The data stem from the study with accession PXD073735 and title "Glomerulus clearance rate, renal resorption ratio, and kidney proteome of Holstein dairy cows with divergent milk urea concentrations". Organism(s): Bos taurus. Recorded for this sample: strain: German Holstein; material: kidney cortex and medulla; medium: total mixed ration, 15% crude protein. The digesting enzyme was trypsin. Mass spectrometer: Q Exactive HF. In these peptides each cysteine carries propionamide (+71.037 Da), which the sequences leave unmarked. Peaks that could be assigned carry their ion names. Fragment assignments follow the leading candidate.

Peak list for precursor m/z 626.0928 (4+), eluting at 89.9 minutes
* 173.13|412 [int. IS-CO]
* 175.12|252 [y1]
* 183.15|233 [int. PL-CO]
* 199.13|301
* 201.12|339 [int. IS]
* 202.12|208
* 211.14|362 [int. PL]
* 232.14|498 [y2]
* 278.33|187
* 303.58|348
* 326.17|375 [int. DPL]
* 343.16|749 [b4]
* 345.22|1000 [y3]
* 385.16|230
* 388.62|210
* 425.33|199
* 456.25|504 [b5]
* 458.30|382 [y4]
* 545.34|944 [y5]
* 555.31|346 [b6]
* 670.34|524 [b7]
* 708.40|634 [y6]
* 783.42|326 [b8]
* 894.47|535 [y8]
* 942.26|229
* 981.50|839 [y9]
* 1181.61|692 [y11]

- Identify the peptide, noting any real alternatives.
  #1 N(deam)GVAIVDIVDPLISLSGEYSIIGR (prob. 95%)

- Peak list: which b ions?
  b4, b5, b6, b7 and b8.